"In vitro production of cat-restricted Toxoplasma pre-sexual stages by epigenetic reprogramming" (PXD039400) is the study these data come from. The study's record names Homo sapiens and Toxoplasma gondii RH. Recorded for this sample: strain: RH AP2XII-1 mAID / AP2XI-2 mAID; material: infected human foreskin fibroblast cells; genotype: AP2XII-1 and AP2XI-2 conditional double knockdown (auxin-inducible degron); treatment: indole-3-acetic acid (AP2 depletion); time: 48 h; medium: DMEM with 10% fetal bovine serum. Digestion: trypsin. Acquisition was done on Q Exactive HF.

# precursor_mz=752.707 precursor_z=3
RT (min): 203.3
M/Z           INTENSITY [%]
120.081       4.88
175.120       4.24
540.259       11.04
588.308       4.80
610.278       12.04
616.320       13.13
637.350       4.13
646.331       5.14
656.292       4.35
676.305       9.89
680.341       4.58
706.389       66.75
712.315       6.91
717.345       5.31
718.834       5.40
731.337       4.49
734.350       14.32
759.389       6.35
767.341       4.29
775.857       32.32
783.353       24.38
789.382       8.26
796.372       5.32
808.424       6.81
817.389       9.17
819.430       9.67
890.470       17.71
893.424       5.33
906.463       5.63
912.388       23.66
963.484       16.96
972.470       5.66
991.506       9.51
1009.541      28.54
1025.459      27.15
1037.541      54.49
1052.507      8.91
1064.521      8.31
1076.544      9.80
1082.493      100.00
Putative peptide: (pyro)-QRPLLDPSFHGLEAGDSFMR
Reliability: good, 90%
Elemental formula: C100H150N28O30S
Matched intensity: 73%
Bonds covered: 10 of 19
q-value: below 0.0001
Neutral mass: 2255.099 Da
Order taken from the database: Q1-D6, P7-S8, G15-D16, S17-M19
What each peak is: 120.081 immonium F; 175.120 y1; 540.259 y4; 610.278 y11^2; 616.320 b11^2; 706.389 b6; 712.315 y6; 767.341 y14-NH3^2; 775.857 y14^2; 783.353 y7; 890.470 b8; 893.424 b17-H2O^2; 912.388 y8; 1009.541 a9; 1025.459 y9; 1037.541 b9; 1064.521 y19-NH3^2; 1082.493 y10